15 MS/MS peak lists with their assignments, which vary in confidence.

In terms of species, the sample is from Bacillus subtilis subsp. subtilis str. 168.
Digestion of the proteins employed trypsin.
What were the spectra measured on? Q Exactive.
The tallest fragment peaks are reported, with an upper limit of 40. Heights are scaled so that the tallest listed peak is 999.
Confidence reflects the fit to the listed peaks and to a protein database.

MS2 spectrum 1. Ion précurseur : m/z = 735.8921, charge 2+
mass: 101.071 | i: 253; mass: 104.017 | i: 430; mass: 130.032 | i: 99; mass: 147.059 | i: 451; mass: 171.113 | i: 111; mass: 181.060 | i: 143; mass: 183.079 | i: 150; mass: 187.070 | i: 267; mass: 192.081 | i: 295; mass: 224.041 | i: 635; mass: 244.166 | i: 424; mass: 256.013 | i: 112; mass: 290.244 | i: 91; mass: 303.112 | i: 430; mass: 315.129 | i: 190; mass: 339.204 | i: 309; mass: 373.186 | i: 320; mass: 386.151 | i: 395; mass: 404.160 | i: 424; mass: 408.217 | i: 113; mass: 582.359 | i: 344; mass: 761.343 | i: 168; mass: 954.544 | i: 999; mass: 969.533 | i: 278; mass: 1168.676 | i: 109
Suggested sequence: C[+71.0371]QTLPFQPLQPK
Confidence: 0.90
Assigned peaks:
mz,ion
244.17,y2
582.36,y5
954.54,y8
1168.68,y10
303.11,b2
404.16,b3
386.15,b3-H2O
147.06,a1
339.20,internal QPL
373.19,internal PFQ
101.07,immonium Q

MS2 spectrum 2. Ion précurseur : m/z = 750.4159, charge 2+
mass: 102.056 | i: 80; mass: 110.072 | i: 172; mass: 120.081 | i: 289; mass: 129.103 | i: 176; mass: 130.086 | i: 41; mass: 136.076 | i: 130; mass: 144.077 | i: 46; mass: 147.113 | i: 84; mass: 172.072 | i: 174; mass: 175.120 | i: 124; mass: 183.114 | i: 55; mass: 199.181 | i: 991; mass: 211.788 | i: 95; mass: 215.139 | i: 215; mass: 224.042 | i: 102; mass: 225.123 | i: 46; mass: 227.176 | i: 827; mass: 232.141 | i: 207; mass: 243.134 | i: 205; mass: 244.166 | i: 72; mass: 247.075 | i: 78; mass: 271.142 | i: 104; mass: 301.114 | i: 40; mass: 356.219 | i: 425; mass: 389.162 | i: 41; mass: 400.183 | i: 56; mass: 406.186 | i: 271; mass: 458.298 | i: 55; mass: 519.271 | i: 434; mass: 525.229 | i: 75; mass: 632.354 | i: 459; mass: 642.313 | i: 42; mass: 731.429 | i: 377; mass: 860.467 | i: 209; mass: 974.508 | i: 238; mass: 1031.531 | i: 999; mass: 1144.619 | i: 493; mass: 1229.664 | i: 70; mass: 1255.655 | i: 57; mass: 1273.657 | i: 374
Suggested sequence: LLELGNEVIIC[+71.0371]GR
Confidence: 0.55
Competing matches: LLEIGNEVIIC[+71.0371]GR 0.35
Assigned peaks under the best match:
mz,ion
175.12,y1
232.14,y2
406.19,y3
519.27,y4
632.35,y5
731.43,y6
860.47,y7
974.51,y8
1031.53,y9
1144.62,y10
1273.66,y11
227.18,b2
356.22,b3
389.16,y3-NH3
1255.66,y11-H2O
199.18,a2
144.08,internal GN-CO
172.07,internal GN
215.14,internal LE-CO
225.12,internal LE-H2O
243.13,internal LE
301.11,internal GNE
400.18,internal GNEV
102.06,immonium E

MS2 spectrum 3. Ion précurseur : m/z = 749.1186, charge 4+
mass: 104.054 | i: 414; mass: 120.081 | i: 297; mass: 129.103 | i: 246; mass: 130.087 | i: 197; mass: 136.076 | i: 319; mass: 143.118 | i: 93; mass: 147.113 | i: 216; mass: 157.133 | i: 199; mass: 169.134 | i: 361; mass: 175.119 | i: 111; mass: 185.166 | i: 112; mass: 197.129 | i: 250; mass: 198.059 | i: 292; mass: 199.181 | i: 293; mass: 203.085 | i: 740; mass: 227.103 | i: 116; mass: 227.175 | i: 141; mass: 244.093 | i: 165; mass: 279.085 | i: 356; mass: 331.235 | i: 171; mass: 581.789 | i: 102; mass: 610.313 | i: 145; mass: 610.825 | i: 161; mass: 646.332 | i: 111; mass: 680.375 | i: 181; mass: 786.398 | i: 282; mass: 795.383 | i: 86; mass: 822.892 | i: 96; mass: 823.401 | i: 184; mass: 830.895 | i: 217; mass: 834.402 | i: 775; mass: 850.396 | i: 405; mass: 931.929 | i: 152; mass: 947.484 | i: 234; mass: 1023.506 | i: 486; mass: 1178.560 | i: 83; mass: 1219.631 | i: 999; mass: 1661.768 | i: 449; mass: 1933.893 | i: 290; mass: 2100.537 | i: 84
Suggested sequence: KRGEFM[Oxidation]NEAVPAGEGAMAAILGMDAEALK
Confidence: 0.80
Competing matches: KRGEFMNEAVPAGEGAM[Oxidation]AAILGMDAEALK 0.05
Assigned peaks under the best match:
mz,ion
147.11,y1
331.24,y3
646.33,y6
834.40,y8
947.48,y9
1178.56,b10
795.38,b15²⁺
830.90,b16²⁺
931.93,b18²⁺
1933.89,b19
129.10,y1-H2O
130.09,y1-NH3
244.09,internal GEG
104.05,immonium M
120.08,immonium F

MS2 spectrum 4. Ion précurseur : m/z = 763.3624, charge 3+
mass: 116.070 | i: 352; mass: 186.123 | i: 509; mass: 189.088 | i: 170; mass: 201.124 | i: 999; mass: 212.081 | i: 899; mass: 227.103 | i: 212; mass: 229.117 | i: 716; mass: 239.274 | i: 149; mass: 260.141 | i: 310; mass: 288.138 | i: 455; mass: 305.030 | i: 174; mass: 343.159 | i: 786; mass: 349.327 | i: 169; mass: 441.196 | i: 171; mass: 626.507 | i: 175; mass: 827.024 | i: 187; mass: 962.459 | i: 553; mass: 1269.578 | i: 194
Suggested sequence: IC[+71.0371]QTSHQSAADLPEVDMLMK
Confidence: 0.60
Assigned peaks:
mz,ion
962.46,y8
288.14,b2
260.14,a2

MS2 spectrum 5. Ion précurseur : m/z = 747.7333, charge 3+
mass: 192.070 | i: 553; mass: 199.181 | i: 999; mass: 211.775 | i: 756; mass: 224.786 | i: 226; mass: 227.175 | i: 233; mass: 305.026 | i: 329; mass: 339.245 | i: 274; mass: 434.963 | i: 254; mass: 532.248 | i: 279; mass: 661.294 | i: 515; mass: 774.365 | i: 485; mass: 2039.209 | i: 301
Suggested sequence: LITRKPITASQEELEENNR
Confidence: 0.60
Assigned peaks:
mz,ion
532.25,y4
661.29,y5
774.37,y6
227.18,b2
199.18,a2

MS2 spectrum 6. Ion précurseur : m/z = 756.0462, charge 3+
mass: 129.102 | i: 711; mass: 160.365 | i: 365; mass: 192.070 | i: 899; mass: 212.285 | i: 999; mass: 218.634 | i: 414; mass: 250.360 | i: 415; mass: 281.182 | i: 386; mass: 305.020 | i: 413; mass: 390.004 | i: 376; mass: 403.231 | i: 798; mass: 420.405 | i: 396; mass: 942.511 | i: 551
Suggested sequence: KILSESGLNITSAESM[Oxidation]ADGAQK
Confidence: 0.60
Assigned peaks:
mz,ion
403.23,y4
942.51,b9
129.10,y1-H2O

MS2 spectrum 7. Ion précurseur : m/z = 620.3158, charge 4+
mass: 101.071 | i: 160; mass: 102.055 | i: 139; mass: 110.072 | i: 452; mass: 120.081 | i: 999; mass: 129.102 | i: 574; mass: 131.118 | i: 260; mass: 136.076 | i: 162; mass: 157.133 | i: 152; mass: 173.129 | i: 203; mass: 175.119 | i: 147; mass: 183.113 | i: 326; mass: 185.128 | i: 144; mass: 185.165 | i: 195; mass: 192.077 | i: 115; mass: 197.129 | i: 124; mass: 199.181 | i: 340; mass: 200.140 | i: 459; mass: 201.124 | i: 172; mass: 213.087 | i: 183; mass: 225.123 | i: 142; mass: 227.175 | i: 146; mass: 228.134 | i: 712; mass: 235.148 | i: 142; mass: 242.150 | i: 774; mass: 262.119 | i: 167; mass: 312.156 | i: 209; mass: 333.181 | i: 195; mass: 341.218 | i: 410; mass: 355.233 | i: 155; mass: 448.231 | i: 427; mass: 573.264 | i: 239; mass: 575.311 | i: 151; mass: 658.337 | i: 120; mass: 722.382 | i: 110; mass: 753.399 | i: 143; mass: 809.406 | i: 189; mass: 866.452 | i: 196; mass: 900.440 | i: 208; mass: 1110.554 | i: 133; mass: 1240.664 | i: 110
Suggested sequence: LNIPVISAGMDTVTESAM[Oxidation]AIAMAR
Confidence: 0.45
Competing matches: LNIPVISAGM[Oxidation]DTVTESAMAIAMAR 0.10
Assigned peaks under the best match:
mz,ion
175.12,y1
448.23,y4
228.13,b2
341.22,b3
200.14,a2
102.06,immonium E

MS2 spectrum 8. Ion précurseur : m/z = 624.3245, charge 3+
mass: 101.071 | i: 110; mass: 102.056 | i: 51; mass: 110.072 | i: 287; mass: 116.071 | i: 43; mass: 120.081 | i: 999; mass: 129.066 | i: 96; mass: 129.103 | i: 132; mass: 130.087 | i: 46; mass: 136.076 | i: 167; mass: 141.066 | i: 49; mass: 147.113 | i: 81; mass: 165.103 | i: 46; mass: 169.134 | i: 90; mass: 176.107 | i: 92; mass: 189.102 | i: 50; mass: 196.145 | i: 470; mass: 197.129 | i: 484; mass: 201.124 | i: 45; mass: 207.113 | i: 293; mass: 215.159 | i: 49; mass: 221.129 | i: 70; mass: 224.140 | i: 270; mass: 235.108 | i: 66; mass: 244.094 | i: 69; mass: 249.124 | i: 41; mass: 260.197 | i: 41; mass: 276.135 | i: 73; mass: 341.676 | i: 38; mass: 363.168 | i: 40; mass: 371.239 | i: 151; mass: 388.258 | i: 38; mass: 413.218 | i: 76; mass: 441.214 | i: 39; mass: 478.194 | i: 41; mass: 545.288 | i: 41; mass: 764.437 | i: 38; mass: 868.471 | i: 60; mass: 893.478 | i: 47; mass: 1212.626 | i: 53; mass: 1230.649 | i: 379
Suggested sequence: HFLFHIAQLYDDPVR
Confidence: 0.50
Assigned peaks:
mz,ion
371.24,y3
545.29,b4
341.68,b5²⁺
101.07,immonium Q
110.07,immonium H
120.08,immonium F
136.08,immonium Y

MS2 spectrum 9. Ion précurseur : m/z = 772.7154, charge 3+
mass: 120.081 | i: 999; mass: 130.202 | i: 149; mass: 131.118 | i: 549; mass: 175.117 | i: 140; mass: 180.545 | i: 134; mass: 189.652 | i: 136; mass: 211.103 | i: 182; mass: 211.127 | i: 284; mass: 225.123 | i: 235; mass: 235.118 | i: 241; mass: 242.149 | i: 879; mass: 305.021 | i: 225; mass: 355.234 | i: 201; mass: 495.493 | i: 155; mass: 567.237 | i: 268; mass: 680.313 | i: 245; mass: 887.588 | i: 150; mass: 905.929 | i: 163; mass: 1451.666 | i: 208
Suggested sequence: LQILPHYFGTDGFFIC[+71.0371]SMR
Confidence: 0.90
Assigned peaks:
mz,ion
175.12,y1
567.24,y4
680.31,y5
1451.67,y12
242.15,b2
355.23,b3
225.12,b2-NH3
235.12,internal PH
120.08,immonium F

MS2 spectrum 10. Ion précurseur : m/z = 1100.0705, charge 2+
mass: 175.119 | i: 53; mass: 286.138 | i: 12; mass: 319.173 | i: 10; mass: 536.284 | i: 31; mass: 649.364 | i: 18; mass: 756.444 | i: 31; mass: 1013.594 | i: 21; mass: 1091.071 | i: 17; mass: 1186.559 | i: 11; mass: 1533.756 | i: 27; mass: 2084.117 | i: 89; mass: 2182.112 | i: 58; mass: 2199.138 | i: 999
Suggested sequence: DLGLHIYAC[+71.0371]ETRPVLQGSR
Confidence: 0.90
Assigned peaks:
mz,ion
175.12,y1
319.17,y3
756.44,y7
1013.59,y9
2084.12,y18
286.14,b3
536.28,b5
649.36,b6
1186.56,b10
1533.76,y13-NH3
1091.07,p-H2O²⁺
2199.14,p

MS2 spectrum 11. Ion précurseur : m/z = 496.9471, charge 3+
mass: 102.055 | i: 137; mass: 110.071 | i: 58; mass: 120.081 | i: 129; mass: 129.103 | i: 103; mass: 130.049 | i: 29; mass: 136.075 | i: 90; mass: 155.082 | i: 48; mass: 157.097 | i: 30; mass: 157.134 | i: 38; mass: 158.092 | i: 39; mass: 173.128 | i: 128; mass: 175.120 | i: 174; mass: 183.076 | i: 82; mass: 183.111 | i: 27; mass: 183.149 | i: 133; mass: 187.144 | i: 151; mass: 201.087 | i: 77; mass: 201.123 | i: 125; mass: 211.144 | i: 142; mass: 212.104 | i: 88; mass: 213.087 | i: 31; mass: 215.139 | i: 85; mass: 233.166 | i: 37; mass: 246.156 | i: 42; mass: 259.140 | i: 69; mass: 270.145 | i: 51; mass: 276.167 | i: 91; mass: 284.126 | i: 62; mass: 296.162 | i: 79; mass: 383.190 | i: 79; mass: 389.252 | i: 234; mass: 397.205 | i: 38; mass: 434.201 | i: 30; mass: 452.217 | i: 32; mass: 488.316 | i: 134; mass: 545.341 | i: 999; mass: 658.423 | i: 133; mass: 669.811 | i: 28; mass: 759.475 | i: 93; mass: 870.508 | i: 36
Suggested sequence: EALSSLETLGVITR
Confidence: 0.99
Assigned peaks:
mz,ion
175.12,y1
276.17,y2
389.25,y3
488.32,y4
545.34,y5
658.42,y6
759.48,y7
201.09,b2
158.09,y1-NH3
259.14,y2-NH3
870.51,y8-H2O
183.08,b2-H2O
296.16,b3-H2O
383.19,b4-H2O
102.06,a1
129.10,internal GV-CO
157.10,internal GV
173.13,internal LS-CO
183.11,internal LS-H2O
187.14,internal TL-CO
201.12,internal LS
215.14,internal TL

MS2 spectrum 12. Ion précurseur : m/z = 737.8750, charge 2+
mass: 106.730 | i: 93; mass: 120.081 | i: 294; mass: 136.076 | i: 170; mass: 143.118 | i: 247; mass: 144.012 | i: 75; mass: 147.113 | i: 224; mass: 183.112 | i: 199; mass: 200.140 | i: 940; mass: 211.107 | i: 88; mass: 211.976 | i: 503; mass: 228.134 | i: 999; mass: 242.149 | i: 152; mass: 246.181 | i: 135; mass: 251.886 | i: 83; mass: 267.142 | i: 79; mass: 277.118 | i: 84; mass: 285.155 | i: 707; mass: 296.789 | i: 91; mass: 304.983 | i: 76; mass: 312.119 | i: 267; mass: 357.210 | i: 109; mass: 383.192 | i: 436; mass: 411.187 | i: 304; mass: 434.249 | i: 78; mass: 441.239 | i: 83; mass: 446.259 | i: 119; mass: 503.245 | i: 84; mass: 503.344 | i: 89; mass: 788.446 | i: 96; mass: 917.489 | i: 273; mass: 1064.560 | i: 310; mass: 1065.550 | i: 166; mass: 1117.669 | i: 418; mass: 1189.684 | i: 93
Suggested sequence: [Gln->pyro-Glu]-QEAVFETLQAEVK
Confidence: 0.99
Assigned peaks:
mz,ion
147.11,y1
246.18,y2
446.26,y4
788.45,y7
917.49,y8
1064.56,y9
312.12,b3
411.19,b4
357.21,y3-H2O
383.19,a4
120.08,immonium F

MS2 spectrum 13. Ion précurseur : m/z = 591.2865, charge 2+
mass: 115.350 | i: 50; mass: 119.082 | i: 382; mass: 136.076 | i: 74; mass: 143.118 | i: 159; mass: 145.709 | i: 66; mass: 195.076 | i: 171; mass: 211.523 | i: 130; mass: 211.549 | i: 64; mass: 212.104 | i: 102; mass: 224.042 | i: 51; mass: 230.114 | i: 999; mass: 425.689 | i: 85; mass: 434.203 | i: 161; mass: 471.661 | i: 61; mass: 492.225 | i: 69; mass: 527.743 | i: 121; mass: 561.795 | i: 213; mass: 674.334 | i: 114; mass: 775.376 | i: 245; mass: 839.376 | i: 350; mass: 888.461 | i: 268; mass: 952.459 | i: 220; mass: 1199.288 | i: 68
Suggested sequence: TQITVM[Oxidation]GMER
Confidence: 0.85
Assigned peaks:
mz,ion
492.23,y4
839.38,y7
952.46,y8
230.11,b2
674.33,y6-CH4SO
775.38,y7-CH4SO
888.46,y8-CH4SO
212.10,b2-H2O

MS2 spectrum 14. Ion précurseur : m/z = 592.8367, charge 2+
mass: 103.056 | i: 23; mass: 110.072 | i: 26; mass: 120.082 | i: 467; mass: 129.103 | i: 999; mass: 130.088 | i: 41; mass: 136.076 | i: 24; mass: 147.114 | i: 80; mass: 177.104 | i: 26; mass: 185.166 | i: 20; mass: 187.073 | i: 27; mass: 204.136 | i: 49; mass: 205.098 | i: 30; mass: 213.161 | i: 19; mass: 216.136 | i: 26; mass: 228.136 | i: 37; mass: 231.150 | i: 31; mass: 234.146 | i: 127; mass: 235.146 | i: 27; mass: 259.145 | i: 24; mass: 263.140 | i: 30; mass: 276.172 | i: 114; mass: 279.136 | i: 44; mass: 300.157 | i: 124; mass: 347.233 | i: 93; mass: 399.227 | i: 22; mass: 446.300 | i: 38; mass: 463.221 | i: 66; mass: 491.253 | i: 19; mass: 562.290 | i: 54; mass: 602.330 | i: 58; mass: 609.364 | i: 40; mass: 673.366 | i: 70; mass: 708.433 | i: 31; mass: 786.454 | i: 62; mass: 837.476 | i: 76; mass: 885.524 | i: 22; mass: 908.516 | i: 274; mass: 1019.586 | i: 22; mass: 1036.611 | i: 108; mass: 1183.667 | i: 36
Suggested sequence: FKAEVYVLSK as its M+1 isotope
Confidence: 0.90
Assigned peaks:
mz,ion
147.11,y1
234.15,y2
347.23,y3
446.30,y4
609.36,y5
708.43,y6
837.48,y7
908.52,y8
1036.61,y9
276.17,b2
129.10,y1-H2O
130.09,y1-NH3
216.14,y2-H2O
1019.59,y9-NH3
259.15,b2-NH3
185.17,internal VL-CO
213.16,internal VL
235.15,internal VY-CO
263.14,internal VY
300.16,internal AEV
463.22,internal AEVY
491.25,internal EVYV
120.08,immonium F
136.08,immonium Y

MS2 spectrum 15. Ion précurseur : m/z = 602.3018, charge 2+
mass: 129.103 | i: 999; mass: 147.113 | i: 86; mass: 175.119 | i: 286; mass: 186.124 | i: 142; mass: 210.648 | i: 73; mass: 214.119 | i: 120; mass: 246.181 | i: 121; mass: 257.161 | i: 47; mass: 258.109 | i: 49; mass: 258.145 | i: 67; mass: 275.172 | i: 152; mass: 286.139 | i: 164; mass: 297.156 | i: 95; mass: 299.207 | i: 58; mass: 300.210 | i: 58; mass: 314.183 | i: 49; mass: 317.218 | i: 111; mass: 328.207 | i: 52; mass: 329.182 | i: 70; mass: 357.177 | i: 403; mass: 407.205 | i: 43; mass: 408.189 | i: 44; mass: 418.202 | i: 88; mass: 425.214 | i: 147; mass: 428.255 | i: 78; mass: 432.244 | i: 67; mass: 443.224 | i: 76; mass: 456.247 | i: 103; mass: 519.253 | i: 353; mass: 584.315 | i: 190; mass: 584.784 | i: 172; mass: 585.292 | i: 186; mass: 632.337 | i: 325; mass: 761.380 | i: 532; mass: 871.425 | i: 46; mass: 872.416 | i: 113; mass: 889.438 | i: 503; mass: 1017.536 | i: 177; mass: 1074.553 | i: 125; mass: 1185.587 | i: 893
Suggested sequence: EGKQEITNER
Confidence: 0.99
Assigned peaks:
mz,ion
175.12,y1
418.20,y3
519.25,y4
632.34,y5
761.38,y6
889.44,y7
1017.54,y8
1074.55,y9
443.22,b4
871.43,y7-H2O
872.42,y7-NH3
297.16,b3-H2O
425.21,b4-H2O
314.18,internal GKQ
329.18,internal ITN